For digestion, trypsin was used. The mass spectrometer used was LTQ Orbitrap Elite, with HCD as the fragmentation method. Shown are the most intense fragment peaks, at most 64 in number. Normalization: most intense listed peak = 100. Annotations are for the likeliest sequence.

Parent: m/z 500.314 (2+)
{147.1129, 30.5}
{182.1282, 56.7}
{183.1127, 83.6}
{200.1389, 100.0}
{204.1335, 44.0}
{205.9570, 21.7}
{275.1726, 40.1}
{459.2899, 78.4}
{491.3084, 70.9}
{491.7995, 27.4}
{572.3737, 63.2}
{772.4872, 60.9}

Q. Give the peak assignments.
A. {"147.1129": "y1+ +K", "204.1335": "y2+ +G", "275.1726": "y3+ +A", "459.2899": "y5+ +AL", "572.3737": "y6+ +L", "772.4872": "y8+ +SL", "200.1389": "a2+", "491.3084": "p-H2O++", "491.7995": "p-NH3++"}

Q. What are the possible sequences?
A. QVSLLALAGK (very high)

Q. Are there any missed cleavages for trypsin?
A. No site was missed.

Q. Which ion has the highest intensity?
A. The signal at m/z 200.1389 is annotated a2+: the first 2 residues (QV), charge 1+, minus CO.